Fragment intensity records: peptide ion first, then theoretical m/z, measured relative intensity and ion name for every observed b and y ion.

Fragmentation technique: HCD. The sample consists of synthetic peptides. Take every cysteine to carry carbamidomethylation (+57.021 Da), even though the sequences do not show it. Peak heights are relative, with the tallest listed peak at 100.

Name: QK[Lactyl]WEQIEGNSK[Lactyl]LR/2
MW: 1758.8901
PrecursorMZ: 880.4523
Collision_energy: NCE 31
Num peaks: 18
175.119 70 y1
288.203 20 y2
329.182 88 b2
443.227 4 b6(2+)
488.319 11 y3
515.261 38 b3
575.351 29 y4
644.304 19 b4
689.394 3 y5
716.365 1 y11(2+)
746.416 78 y6
793.396 5 b12(2+)
875.458 100 y7
885.446 1 b6
988.542 71 y8
1116.601 48 y9
1245.643 52 y10
1431.723 64 y11

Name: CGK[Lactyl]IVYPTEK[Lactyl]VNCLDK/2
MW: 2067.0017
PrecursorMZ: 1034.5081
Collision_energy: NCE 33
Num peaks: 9
147.113 38 y1
262.140 34 y2
375.224 27 y3
560.771 100 b9(2+)
660.829 12 b10(2+)
719.848 33 y11(2+)
748.366 33 y6
961.455 16 b15(2+)
1693.792 39 b13

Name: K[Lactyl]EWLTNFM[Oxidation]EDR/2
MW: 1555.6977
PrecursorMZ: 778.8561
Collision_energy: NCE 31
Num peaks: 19
175.119 42 y1
290.146 15 y2
330.166 100 b2
357.150 2 y5(2+)
419.188 9 y3
516.245 62 b3
566.224 6 y4
614.277 4 y9(2+)
629.329 9 b4
678.798 2 y10(2+)
713.292 9 y5
730.377 2 b5
827.335 26 y6
928.383 75 y7
991.488 2 b7
1041.467 24 y8
1227.546 28 y9
1267.566 1 b9
1356.589 12 y10

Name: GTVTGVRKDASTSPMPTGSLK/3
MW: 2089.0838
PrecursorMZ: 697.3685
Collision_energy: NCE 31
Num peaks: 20
147.113 19 y1
159.076 81 b2
258.145 45 b3
260.197 4 y2
347.229 95 y3
359.193 23 b4
367.199 4 y7(2+)
416.214 1 b5
553.282 2 y11(2+)
646.314 3 y13(2+)
679.357 12 b14(2+)
733.391 2 y7
866.457 5 y17(2+)
916.980 100 y18(2+)
917.476 91 y9
966.515 40 y19(2+)
972.496 2 b20(2+)
985.543 1 b10
1018.524 3 y10
1585.800 3 b16

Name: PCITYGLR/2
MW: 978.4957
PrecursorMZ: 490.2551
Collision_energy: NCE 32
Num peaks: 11
175.119 25 y1
258.091 75 b2
288.203 6 y2
345.224 8 y3
371.175 8 b3
441.729 9 y7(2+)
472.222 11 b4
508.288 13 y4
609.336 57 y5
722.420 100 y6
882.450 78 y7

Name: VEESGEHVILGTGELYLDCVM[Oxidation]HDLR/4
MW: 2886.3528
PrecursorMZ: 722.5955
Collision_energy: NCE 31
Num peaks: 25
175.119 26 y1
229.118 100 b2
270.648 5 y4(2+)
288.203 53 y2
358.161 2 b3
384.662 2 b7(2+)
393.700 3 y6(2+)
403.230 7 y3
434.196 8 b8(2+)
540.289 11 y4
631.257 1 b6
687.324 19 y5
707.355 3 y18(3+)
719.346 2 b14(2+)
768.316 11 b7
786.393 8 y6
857.420 1 b16(2+)
867.384 10 b8
897.911 2 y15(2+)
913.962 6 b17(2+)
980.468 10 b9
1129.059 4 y19(2+)
1337.598 1 y10
1437.686 1 b14
1636.746 2 y13

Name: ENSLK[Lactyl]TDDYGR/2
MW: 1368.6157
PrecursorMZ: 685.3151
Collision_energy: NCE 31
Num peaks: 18
175.119 20 y1
232.140 22 y2
244.093 19 b2
331.125 21 b3
395.204 42 y3
444.209 5 b4
463.714 7 y7(2+)
488.217 1 b8(2+)
510.231 25 y4
520.256 5 y8(2+)
563.772 1 y9(2+)
625.258 31 y5
644.325 3 b5
726.305 100 y6
926.421 76 y7
1039.505 21 y8
1126.537 21 y9
1240.580 1 y10

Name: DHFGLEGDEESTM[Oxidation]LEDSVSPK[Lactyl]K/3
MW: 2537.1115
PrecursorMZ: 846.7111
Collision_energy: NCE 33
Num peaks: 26
147.113 13 y1
253.093 30 b2
347.229 18 y2
350.158 3 b6(2+)
400.162 15 b3
436.183 4 b8(2+)
444.282 100 y3
457.183 11 b4
531.314 56 y4
565.225 8 b10(2+)
570.267 13 b5
630.382 11 y5
699.310 28 b6
717.414 18 y6
756.331 5 b7
832.441 36 y7
871.358 18 b8
961.484 39 y8
1000.401 25 b9
1074.568 25 y9
1129.443 24 b10
1216.475 10 b11
1221.603 7 y10
1317.523 3 b12
1322.651 3 y11
1464.558 9 b13